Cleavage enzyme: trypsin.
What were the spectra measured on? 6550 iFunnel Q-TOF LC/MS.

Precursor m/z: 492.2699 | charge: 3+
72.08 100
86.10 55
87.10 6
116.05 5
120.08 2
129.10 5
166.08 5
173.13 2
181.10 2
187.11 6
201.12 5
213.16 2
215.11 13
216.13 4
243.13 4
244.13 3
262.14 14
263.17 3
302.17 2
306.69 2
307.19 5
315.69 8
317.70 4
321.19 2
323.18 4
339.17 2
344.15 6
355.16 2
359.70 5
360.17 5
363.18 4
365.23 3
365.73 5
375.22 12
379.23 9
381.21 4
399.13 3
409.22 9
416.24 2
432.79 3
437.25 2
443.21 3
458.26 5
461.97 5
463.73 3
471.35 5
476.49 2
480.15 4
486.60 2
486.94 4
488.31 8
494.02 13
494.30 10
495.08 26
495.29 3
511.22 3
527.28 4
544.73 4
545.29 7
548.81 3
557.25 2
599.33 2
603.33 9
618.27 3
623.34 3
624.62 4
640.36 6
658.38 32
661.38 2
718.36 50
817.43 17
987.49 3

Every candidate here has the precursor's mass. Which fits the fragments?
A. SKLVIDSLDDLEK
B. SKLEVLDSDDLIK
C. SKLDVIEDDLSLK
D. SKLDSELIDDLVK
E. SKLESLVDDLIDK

It is E, SKLESLVDDLIDK. Matched b and y fragment ions: 1 for A, 6 for B, 1 for C, 1 for D and 14 for E.

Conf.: confident, 99%
Explained peaks:
- Imm-V, 72.08
- Imm-L/I, 86.10
- y1-H2O, 129.10
- internal-SL-CO, 173.13
- internal-SL, 201.12
- b2, 216.13
- internal-LE, 243.13
- y2-H2O, 244.13
- y2, 262.14
- y5 2+, 302.17
- internal-DDL, 344.15
- y3, 375.22
- b7 2+, 379.23
- y7 2+, 409.22
- b4, 458.26
- prec-NH3 3+, 486.60
- y4, 488.31
- b5-H2O, 527.28
- b5, 545.29
- y5, 603.33
- b6-H2O, 640.36
- b6, 658.38
- y6, 718.36
- y7, 817.43
- b9, 987.49